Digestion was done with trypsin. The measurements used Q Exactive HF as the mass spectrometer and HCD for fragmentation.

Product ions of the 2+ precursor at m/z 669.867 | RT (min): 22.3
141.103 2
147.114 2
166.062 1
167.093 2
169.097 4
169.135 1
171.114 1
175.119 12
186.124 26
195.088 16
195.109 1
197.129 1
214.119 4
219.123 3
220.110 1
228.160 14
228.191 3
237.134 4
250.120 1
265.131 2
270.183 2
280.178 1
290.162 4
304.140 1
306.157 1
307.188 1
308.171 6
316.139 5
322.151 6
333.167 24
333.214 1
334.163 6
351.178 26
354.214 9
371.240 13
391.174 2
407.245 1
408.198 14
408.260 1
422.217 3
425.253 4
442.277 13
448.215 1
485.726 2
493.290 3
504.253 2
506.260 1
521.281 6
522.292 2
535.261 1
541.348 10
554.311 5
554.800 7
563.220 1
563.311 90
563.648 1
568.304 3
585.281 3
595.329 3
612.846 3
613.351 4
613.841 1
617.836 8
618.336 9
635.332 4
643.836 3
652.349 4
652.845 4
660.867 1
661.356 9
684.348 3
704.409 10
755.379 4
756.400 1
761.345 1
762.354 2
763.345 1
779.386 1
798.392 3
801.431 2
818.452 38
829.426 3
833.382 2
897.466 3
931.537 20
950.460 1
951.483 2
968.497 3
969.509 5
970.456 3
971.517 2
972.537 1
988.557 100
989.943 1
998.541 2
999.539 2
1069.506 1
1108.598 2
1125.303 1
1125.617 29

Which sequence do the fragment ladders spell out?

The precursor has m/z 669.867 and charge 2+, which gives a neutral mass of 1337.719 Da.

From a start of water plus a proton (19.018), the y ions read from the C-terminal end:
y1 175.119: +156.101 = R
y3 371.240: +196.121 = perhaps P + V (order unknown)
y4 442.277: +71.037 = A
y5 541.348: +99.071 = V
y6 704.409: +163.061 = Y
y7 818.452: +114.043 = N
y8 931.537: +113.085 = L/I
y9 988.557: +57.020 = G
y10 1125.617: +137.060 = H
Delta (MH+ - last y): 213.11 = perhaps G + R, or N + V (order unknown)

b ladder, read from the N-terminal end, beginning with a proton (1.007):
b2 214.119: +213.112 = perhaps G + R, or N + V (order unknown)
b3 351.178: +137.059 = H
b4 408.198: +57.020 = G
b5 521.281: +113.083 = L/I
b6 635.332: +114.051 = N
b7 798.392: +163.060 = Y
b8 897.466: +99.074 = V
b9 968.497: +71.031 = A
The gap from the last b ion to the whole peptide (MH+, less water) is 352.22, which corresponds to an unread stretch

Combined: {213.112}HGLNYVA{196.121}R. These steps give only the mass of each gap. Any L could be I.

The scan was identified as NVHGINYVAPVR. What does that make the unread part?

- NV: calculated 213.111, observed 213.112
- PV: calculated 196.121, observed 196.121
Calculated mass 1337.720 Da; observed 1337.719 Da.

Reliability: 99%
Interpreted peaks: y_1 at 175.12; y_3 at 371.24; y_4 at 442.28; y_5 at 541.35; y_6 at 704.41; y_7 at 818.45; y_8 at 931.54; y_9 at 988.56; y_10 at 1125.62; y_10^2 at 563.31; y_11^2 at 612.85; b_2 at 214.12; b_3 at 351.18; b_4 at 408.20; b_5 at 521.28; b_6 at 635.33; b_7 at 798.39; b_8 at 897.47; b_9 at 968.50; y_3-NH3 at 354.21; y_4-NH3 at 425.25; y_7-NH3 at 801.43; y_10-NH3 at 1108.60; y_10-NH3^2 at 554.80; b_3-H2O at 333.17; b_4-NH3 at 391.17; b_5-NH3 at 504.25; a_2 at 186.12; a_5 at 493.29; p-H2O^2 at 660.87; p-NH3^2 at 661.36; int(AP-CO) at 141.10; int(HG-CO) at 167.09; int(AP) at 169.10; int(PV-CO) at 169.14; int(GI) at 171.11; int(HG) at 195.09; int(PV) at 197.13; int(VH) at 237.13; int(HGI) at 308.17; int(HGIN) at 422.22; y_11^2 iso1 at 613.35